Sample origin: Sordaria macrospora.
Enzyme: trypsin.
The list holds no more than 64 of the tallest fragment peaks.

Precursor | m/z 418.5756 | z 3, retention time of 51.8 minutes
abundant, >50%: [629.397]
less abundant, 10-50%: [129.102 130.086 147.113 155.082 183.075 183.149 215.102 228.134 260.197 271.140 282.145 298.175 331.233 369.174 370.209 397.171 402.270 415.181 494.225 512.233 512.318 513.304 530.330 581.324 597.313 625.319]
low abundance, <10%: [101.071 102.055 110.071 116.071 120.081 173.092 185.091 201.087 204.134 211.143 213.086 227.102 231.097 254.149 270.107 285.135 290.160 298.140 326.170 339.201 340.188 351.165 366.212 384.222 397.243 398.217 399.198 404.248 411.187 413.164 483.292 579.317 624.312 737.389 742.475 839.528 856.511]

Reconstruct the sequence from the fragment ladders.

Neutral mass 1252.705 Da (precursor m/z 418.5756, 3+).

y series (read from the C-terminus; start 19.018, water plus a proton):
y1 147.113: +128.095 = K
y2 260.197: +113.084 = L/I
y3 331.233: +71.036 = A
y4 402.270: +71.037 = A
y5 530.330: +128.060 = Q
y6 629.397: +99.067 = V
y7 742.475: +113.078 = L/I
y8 839.528: +97.053 = P
Last y ion to whole peptide (MH+): 414.18 = residues not identified by this step

The b-ion series, read from the N-terminus, with a start of 1.007 (one proton):
b2 201.087: +200.080 = a mass that would fit A + E
b4 415.181: +214.094 = a mass that would fit D + V
b5 512.233: +97.052 = P
b6 625.319: +113.086 = L/I

What the steps support is [200.080][214.094]PLVQAALK; they leave the rest open. Any L could be I.

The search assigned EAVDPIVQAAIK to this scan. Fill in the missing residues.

200.080 = EA (calculated 200.080)
214.094 = VD (calculated 214.095)
Calculated mass 1252.703 Da; observed 1252.705 Da.

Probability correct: 99%
Interpreted peaks: {"101.071": "imm Q", "102.055": "a1", "129.102": "y1-H2O", "130.086": "y1-NH3", "147.113": "y1", "173.092": "a2", "183.075": "b2-H2O", "183.149": "internal PI-CO", "185.091": "internal DP-CO", "201.087": "b2", "211.143": "internal PI", "213.086": "internal DP", "215.102": "internal VD", "228.134": "internal VQ", "260.197": "y2", "271.140": "internal QAA", "282.145": "b3-H2O", "326.170": "internal DPI", "331.233": "y3", "370.209": "internal VQAA", "384.222": "internal QAAI", "397.171": "b4-H2O", "402.270": "y4", "415.181": "b4", "494.225": "b5-H2O", "512.233": "b5", "513.304": "y5-NH3", "530.330": "y5", "625.319": "b6", "629.397": "y6", "742.475": "y7", "839.528": "y8"}